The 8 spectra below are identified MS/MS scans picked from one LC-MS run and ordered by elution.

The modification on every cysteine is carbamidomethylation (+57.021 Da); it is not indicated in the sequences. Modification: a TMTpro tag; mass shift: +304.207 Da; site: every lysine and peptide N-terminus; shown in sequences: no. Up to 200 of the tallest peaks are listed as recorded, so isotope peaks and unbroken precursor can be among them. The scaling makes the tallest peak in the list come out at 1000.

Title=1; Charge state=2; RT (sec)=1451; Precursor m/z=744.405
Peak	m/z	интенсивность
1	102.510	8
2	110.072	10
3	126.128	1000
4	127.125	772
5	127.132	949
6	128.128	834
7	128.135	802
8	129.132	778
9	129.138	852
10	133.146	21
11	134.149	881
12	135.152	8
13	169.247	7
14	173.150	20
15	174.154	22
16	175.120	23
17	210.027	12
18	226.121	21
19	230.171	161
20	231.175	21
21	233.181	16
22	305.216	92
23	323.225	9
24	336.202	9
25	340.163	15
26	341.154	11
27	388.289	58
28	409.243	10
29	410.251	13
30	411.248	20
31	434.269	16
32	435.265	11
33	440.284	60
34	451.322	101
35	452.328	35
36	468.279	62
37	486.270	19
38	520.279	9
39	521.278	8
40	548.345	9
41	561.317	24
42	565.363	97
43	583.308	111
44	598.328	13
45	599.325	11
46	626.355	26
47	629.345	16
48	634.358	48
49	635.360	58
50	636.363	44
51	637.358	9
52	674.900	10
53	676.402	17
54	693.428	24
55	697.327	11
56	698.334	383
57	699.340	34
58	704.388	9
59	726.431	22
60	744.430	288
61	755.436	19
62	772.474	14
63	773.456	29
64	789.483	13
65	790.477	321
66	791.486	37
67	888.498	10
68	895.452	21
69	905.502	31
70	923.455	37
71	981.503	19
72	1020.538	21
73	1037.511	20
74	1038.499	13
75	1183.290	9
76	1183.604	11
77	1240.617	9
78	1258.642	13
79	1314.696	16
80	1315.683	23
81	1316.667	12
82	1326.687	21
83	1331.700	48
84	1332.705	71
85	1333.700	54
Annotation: y1 +K (451.322), y2 +N (565.363), y3 +Q (693.428), y4 +P (790.477), y5 +D (905.502), y6 +D (1020.538), b1 +Y (468.279), b2 +D (583.308), b3 +D (698.334), b5 +PQ (923.455), y2-17 (548.345), y3-17 (676.402), y4-17 (773.456), a1 (440.284), a5 (895.452), internal PQ (226.121), internal PQN (340.163), cleaved tag (305.216), tag reporter (126.128), tag reporter (127.125), tag reporter (127.132), tag reporter (128.128), tag reporter (128.135), tag reporter (129.132), tag reporter (129.138), tag reporter (133.146), tag reporter (134.149), tag reporter (135.152), y1 iso1 (452.328), b3 iso1 (699.340), y4 iso1 (791.486)
Leading candidate: YDDPQNK, probability 99%
Matched intensity: 85%

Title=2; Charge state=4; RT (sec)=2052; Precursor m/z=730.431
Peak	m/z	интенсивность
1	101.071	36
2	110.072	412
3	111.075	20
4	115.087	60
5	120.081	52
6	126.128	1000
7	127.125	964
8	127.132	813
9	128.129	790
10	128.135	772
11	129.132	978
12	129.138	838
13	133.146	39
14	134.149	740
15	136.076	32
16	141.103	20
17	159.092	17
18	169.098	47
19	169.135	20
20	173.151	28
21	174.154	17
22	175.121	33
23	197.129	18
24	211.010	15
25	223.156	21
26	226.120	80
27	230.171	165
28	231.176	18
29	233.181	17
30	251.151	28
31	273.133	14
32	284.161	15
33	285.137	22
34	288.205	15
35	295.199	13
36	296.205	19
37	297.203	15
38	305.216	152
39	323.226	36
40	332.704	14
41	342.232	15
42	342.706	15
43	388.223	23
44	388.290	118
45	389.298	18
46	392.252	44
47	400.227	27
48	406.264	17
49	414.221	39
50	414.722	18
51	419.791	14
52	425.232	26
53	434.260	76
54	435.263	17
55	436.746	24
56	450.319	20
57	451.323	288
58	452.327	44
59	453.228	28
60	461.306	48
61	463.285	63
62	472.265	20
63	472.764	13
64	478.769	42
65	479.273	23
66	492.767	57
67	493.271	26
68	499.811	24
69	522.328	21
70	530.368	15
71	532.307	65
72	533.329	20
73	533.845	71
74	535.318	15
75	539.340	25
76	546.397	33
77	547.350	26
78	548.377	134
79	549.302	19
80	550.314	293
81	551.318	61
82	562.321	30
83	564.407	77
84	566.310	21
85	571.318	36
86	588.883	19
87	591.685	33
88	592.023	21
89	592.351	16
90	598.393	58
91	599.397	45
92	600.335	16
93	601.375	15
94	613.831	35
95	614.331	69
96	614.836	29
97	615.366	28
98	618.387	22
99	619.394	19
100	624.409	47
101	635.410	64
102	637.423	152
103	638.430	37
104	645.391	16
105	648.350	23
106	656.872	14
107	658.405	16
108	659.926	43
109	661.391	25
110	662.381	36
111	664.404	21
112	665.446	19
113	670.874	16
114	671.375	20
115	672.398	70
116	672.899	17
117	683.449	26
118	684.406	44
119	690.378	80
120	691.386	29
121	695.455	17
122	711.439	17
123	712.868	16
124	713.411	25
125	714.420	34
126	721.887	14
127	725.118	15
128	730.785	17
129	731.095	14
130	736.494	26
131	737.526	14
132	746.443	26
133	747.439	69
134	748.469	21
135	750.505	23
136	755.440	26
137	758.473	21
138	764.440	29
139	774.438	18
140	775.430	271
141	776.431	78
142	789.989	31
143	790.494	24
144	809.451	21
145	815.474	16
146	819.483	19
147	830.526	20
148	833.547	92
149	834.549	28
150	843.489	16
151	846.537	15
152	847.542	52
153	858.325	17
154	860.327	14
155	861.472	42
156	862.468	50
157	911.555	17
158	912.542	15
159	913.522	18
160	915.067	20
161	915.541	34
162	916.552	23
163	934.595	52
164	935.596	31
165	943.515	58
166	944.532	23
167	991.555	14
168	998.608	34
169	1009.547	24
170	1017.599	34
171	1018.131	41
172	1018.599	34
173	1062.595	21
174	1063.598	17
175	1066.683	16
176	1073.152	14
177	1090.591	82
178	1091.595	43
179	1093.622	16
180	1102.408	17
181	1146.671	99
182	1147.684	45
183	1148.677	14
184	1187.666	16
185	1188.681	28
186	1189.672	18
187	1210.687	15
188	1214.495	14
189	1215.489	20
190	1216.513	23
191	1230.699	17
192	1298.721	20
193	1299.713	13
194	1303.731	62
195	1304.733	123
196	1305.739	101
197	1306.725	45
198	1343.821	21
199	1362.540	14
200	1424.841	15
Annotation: y1 +K (451.323), y3 +SV (637.423), y4 +V (736.494), y5 +P (833.547), y6 +T (934.595), y8 +PD (1146.671), y9(2+) +K (789.989), y10(2+) +L (846.537), y11(2+) +H (915.067), y17(3+) (819.483), b1 +S (392.252), b2 +A (463.285), b3 +S (550.314), b5 +PQ (775.430), b7 +PA (943.515), b8 +F (1090.591), b9(2+) +H (614.331), b10(2+) +L (670.874), b11(3+) +K (591.685), b13(3+) +PD (662.381), b3-18 (532.307), a3 (522.328), a5 (747.439), a8 (1062.595), internal PVS (284.161), internal PAFH (453.228), internal PAFHL (566.310), internal KPD (645.391), internal KPDT (746.443), internal LKPD (758.473), internal FHLK (830.526), Q immonium (101.071), H immonium (110.072), F immonium (120.081), cleaved tag (305.216), tag reporter (126.128), tag reporter (127.125), tag reporter (127.132), tag reporter (128.129), tag reporter (128.135), tag reporter (129.132), tag reporter (129.138), tag reporter (133.146), tag reporter (134.149), H immonium iso1 (111.075), y1 iso1 (452.327), b3 iso1 (551.318), b11(3+) iso1 (592.023), b9(2+) iso1 (614.836), y3 iso1 (638.430), b10(2+) iso1 (671.375), b5 iso1 (776.431), y9(2+) iso1 (790.494), y5 iso1 (834.549), y6 iso1 (935.596), a8 iso1 (1063.598), b8 iso1 (1091.595), y8 iso1 (1147.684)
Leading candidate: SASPQPAFHLKPDTPVSVK, probability 99%
Matched intensity: 70%

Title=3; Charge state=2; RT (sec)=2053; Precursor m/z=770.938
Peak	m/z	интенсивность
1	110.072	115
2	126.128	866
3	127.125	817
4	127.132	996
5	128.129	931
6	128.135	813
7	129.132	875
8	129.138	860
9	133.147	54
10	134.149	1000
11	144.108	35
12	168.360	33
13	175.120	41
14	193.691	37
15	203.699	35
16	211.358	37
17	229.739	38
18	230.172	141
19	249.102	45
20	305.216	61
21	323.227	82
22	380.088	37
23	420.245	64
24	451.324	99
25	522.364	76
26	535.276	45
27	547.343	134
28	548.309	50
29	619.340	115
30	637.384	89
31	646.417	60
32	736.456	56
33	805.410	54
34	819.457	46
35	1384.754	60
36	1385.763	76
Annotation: y1 +K (451.324), y2 +A (522.364), y3 +D (637.384), y4 +V (736.456), b1 +D (420.245), b2 +Q (548.309), b3 +A (619.340), b4 +W (805.410), cleaved tag (305.216), tag reporter (126.128), tag reporter (127.125), tag reporter (127.132), tag reporter (128.129), tag reporter (128.135), tag reporter (129.132), tag reporter (129.138), tag reporter (133.147), tag reporter (134.149)
Leading candidate: DQAWVDAK, probability 99%
Matched intensity: 88%

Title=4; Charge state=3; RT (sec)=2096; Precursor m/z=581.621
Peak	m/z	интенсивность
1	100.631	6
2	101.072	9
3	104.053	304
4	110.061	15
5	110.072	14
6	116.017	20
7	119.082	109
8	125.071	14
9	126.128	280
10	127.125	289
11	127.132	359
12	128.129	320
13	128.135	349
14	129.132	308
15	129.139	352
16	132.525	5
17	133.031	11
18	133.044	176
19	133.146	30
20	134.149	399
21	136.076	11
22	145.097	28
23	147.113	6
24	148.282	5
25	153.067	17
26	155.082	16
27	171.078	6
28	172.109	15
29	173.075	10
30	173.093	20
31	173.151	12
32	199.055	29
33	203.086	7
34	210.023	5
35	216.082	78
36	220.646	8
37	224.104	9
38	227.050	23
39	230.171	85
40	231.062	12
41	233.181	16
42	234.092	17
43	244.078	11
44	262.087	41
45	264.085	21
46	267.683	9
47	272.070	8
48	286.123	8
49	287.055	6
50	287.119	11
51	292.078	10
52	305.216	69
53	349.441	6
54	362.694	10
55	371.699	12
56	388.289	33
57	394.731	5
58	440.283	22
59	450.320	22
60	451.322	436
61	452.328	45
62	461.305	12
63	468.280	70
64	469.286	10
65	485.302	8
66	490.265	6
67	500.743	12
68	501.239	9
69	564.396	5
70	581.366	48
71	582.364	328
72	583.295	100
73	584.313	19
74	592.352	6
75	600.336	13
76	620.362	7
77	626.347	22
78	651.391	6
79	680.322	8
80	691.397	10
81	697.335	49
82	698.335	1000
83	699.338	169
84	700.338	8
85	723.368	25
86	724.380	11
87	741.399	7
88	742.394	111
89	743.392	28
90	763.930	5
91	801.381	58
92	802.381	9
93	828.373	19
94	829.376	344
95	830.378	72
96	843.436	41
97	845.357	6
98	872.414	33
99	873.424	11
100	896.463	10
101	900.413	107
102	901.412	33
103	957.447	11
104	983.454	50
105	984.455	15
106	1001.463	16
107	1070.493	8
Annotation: y1 +K (451.322), y3 +CM (742.394), y3(2+) (371.699), y4 +T (843.436), b1 +Y (468.280), b3 +DD (698.335), b4 +M (829.376), b5 +A (900.413), b6 +T (1001.463), y3-18 (724.380), y5-18 (896.463), b3-18 (680.322), b6-18 (983.454), a1 (440.283), a4 (801.381), a5 (872.414), internal AT-28 (145.097), internal AT-18 (155.082), internal AT (173.093), internal MA (203.086), internal DD (231.062), internal TC-28 (234.092), internal TC-18 (244.078), internal TC (262.087), internal CM-28 (264.085), internal CM (292.078), M immonium (104.053), C(cam) immonium (133.044), Y immonium (136.076), cleaved tag (305.216), tag reporter (126.128), tag reporter (127.125), tag reporter (127.132), tag reporter (128.129), tag reporter (128.135), tag reporter (129.132), tag reporter (129.139), tag reporter (133.146), tag reporter (134.149), y1 iso1 (452.328), b1 iso1 (469.286), b3 iso1 (699.338), b3 iso2 (700.338), y3 iso1 (743.392), a4 iso1 (802.381), b4 iso1 (830.378), a5 iso1 (873.424), b5 iso1 (901.412), b6-18 iso1 (984.455)
Leading candidate: YDDMATCMK, probability 99%
Matched intensity: 82%

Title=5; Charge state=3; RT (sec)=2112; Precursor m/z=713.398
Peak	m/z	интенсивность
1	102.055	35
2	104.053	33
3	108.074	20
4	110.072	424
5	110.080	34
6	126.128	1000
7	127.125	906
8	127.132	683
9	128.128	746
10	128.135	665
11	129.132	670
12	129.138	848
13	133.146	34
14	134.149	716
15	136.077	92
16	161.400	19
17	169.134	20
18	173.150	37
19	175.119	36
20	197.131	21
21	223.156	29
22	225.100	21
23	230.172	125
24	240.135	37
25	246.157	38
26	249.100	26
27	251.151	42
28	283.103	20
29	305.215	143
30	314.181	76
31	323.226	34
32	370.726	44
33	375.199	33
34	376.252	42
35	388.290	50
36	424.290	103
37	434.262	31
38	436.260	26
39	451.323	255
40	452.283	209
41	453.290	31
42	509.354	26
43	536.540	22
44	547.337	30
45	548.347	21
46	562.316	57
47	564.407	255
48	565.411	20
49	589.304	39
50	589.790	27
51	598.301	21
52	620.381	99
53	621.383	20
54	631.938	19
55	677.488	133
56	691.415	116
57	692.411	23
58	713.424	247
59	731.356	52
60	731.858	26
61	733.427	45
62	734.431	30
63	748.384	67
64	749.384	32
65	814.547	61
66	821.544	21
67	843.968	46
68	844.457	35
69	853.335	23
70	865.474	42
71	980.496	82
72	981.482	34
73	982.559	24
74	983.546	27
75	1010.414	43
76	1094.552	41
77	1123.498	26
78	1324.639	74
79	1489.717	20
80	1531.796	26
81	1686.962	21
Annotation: y1 +K (451.323), y2 +I (564.407), y3 +L (677.488), y4 +H (814.547), y13(2+) (843.968), b1 +F (452.283), b3 +PA (620.381), b4 +A (691.415), b6 +SS (865.474), b7 +D (980.496), b8 +N (1094.552), b10 +TE (1324.639), b11(2+) +H (731.356), a1 (424.290), internal HL-28 (223.156), internal PAA (240.135), internal HL (251.151), E immonium (102.055), H immonium (110.072), cleaved tag (305.215), tag reporter (126.128), tag reporter (127.125), tag reporter (127.132), tag reporter (128.128), tag reporter (128.135), tag reporter (129.132), tag reporter (129.138), tag reporter (133.146), tag reporter (134.149), b1 iso1 (453.290), y2 iso1 (565.411), b3 iso1 (621.383), b11(2+) iso1 (731.858)
Leading candidate: FPAASSDNTEHLIK, probability 99%
Matched intensity: 82%

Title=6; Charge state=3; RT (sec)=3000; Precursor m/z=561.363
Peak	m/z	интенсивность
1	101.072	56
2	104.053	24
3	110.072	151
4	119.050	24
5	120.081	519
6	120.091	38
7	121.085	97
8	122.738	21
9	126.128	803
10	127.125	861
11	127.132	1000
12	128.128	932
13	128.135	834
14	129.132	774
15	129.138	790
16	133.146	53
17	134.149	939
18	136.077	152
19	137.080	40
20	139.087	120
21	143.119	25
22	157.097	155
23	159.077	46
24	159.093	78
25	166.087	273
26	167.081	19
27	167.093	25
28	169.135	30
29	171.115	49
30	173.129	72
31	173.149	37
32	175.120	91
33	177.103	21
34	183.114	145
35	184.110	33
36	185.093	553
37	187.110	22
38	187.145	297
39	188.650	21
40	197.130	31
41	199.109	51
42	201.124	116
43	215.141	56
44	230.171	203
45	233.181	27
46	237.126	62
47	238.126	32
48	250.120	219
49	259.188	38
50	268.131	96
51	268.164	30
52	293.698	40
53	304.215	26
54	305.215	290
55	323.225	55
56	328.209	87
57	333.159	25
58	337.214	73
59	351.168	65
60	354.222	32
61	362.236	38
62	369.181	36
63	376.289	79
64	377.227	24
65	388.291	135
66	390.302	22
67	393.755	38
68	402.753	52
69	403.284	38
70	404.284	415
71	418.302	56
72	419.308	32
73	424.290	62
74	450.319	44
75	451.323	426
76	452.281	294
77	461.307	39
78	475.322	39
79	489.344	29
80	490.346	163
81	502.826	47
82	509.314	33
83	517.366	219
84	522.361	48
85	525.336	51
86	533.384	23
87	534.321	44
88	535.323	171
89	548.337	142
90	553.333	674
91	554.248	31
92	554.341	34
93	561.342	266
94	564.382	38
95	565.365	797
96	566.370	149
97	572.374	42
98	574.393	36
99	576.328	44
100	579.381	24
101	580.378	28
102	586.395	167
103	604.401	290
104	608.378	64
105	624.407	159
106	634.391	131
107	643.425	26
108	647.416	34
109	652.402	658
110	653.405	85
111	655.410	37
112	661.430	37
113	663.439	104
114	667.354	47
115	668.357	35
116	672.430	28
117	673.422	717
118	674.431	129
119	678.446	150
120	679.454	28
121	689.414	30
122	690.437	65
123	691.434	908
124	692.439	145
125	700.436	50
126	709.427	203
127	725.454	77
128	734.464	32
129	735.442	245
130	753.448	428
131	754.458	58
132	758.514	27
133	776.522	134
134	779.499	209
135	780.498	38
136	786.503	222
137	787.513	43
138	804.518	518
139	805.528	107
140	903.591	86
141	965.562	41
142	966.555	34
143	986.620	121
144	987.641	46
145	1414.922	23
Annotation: y1 +K (451.323), y2 +N (565.365), y3 +L (678.446), y4 +T (779.499), b1 +V (404.284), b2 +L (517.366), b3 +S (604.401), b4 +S (691.434), b5 +L (804.518), b6 +V (903.591), y2-17 (548.337), b3-18 (586.395), b4-18 (673.422), b5-18 (786.503), b7-18 (986.620), a1 (376.289), a4 (663.439), a5 (776.522), cleaved tag (305.215), tag reporter (126.128), tag reporter (127.125), tag reporter (127.132), tag reporter (128.128), tag reporter (128.135), tag reporter (129.132), tag reporter (129.138), tag reporter (133.146), tag reporter (134.149), y2 iso1 (566.370), b4-18 iso1 (674.431), y3 iso1 (679.454), b4 iso1 (692.439), y4 iso1 (780.498), b5-18 iso1 (787.513), b5 iso1 (805.528)
Leading candidate: VLSSLVTLNK, probability 99%
Matched intensity: 57%

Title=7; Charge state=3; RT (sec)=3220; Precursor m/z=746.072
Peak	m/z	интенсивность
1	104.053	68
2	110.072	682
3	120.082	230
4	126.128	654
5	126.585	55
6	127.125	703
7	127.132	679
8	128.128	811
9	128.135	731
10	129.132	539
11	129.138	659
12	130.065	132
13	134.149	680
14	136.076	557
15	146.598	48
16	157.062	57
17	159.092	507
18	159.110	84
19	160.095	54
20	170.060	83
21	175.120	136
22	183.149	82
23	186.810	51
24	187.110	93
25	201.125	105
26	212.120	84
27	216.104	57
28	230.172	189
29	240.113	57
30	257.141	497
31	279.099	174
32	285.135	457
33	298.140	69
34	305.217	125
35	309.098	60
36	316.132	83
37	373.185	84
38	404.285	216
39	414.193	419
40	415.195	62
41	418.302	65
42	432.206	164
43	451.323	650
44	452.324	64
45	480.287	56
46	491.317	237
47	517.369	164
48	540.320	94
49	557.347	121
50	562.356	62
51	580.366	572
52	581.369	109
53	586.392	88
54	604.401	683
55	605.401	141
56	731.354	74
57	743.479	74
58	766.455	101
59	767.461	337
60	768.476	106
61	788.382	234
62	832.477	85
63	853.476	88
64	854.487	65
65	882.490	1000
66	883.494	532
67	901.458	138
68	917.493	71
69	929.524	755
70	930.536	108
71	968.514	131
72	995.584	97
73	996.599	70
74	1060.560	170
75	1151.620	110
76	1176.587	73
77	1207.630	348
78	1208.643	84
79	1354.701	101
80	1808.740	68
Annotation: y1 +K (451.323), y2 +E (580.366), y3 +W (766.455), y4 +S (853.476), y5 +D (968.514), y9 (1354.701), b1 +V (404.285), b2 +S (491.317), b3 +L (604.401), b4 +Y (767.461), b5 +D (882.490), b6 +L (995.584), y2-18 (562.356), b3-18 (586.392), b8-18 (1151.620), internal SV (187.110), internal SL (201.125), internal YD (279.099), internal WE (316.132), Y immonium (136.076), W immonium (159.092), cleaved tag (305.217), tag reporter (126.128), tag reporter (127.125), tag reporter (127.132), tag reporter (128.128), tag reporter (128.135), tag reporter (129.132), tag reporter (129.138), tag reporter (134.149), W immonium iso1 (160.095), y1 iso1 (452.324), y2 iso1 (581.369), b3 iso1 (605.401), y4 iso1 (854.487), b5 iso1 (883.494)
Leading candidate: VSLYDLSSVDSWEK, probability 99%
Matched intensity: 65%

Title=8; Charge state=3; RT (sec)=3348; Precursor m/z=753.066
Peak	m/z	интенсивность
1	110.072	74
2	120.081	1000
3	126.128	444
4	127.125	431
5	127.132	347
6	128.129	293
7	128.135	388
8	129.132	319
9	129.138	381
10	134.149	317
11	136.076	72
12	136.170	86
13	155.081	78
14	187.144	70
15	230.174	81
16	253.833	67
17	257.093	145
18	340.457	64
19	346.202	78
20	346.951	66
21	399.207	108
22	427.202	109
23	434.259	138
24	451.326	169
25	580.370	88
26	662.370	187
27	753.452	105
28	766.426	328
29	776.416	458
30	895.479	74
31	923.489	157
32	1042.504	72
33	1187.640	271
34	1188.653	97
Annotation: y10 (1187.640), b1 +E (434.259), b3 +ID (662.370), b4 +N (776.416), b5 +F (923.489), internal PG (155.081), H immonium (110.072), F immonium (120.081), Y immonium (136.076), tag reporter (126.128), tag reporter (127.125), tag reporter (127.132), tag reporter (128.129), tag reporter (128.135), tag reporter (129.132), tag reporter (129.138), tag reporter (134.149), y10 iso1 (1188.653)
Leading candidate: EIDNFFPGLFAYHNIR, probability 90%
Matched intensity: 76%

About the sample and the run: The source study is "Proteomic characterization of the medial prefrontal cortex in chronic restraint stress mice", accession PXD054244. Taxonomy: Mus musculus. The sample: material: medial prefrontal cortex. The digest was prepared with trypsin. The experiment used Orbitrap Fusion Lumos as its mass spectrometer.